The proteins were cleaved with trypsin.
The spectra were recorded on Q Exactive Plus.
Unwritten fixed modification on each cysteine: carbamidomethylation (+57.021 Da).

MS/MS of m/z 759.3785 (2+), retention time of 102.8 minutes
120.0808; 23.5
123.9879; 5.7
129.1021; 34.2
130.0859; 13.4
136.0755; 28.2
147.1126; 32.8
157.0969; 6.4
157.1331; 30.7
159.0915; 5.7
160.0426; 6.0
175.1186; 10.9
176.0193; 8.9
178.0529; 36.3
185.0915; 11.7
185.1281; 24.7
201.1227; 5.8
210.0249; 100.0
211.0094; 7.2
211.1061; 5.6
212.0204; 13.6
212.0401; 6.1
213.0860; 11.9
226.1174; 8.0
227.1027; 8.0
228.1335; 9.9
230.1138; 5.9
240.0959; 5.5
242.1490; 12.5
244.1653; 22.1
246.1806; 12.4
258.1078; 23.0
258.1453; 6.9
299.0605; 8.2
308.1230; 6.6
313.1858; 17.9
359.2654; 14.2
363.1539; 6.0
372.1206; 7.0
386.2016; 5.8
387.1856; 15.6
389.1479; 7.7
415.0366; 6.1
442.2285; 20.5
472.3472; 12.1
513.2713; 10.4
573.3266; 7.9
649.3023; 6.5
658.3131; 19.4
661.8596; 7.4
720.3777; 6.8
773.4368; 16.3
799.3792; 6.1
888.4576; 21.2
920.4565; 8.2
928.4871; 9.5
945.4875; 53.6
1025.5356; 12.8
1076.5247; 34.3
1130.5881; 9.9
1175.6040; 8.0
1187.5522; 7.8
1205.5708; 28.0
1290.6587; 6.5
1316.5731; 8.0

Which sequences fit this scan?
ALQEMGN(+0.98)GEDLLVK (confidence 0.99)

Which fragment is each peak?
- y1-H2O, 129.1021
- y1-NH3, 130.0859
- y1, 147.1126
- a2, 157.1331
- b2, 185.1281
- y2, 246.1806
- b3, 313.1858
- y3, 359.2654
- int. QEM, 389.1479
- b4, 442.2285
- y4, 472.3472
- y12-H2O++, 658.3131
- y7, 773.4368
- y8, 888.4576
- y9, 945.4875
- y10, 1076.5247
- y11-H2O, 1187.5522
- y11, 1205.5708

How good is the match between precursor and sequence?
Calculated m/z 759.3794 implies an error of -1.2 ppm.

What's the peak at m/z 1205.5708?
You are looking at y11 at m/z 1205.5708, which corresponds to the last 11 residues (EMGNGEDLLVK), charge 1+.

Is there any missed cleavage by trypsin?
Missed cleavages: none.

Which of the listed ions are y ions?
y1, y2, y3, y4, y7, y8, y9, y10 and y11.